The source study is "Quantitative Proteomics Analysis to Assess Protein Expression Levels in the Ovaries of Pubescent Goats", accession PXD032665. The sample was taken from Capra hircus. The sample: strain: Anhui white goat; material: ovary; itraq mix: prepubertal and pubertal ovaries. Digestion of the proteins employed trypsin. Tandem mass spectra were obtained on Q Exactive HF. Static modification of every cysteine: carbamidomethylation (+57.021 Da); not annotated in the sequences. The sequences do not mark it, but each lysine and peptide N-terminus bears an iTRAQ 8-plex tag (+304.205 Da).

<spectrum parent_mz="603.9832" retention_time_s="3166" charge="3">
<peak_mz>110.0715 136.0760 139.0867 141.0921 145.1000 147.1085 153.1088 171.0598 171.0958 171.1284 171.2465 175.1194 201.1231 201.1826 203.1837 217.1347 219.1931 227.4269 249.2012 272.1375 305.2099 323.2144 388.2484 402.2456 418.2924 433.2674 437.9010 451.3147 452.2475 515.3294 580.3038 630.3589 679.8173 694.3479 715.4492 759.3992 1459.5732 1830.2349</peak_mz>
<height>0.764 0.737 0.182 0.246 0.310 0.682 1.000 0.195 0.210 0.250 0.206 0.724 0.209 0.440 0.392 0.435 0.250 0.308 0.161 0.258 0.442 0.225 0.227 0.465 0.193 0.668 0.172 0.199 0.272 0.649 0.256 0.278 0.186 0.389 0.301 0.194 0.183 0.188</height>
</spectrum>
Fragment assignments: 175.1194 (y1 +R), 402.2456 (y3 +LN), 515.3294 (y4 +I), 630.3589 (y5 +D), 759.3992 (y6 +E), 433.2674 (b1 +Q), 580.3038 (b2 +M(ox)), 694.3479 (b3 +N), 272.1375 (y2-17), 305.2099 (intact tag)
Best hit: QM(ox)NPFIEDILNR [99%]
Molecular formula: C72[13C]7H128N21[15N]O24S | Share of listed intensity explained: 32% | Backbone bonds with an ion: 8 of 11 | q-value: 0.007 | Stretches of unproven order: P4-I6, L10-N11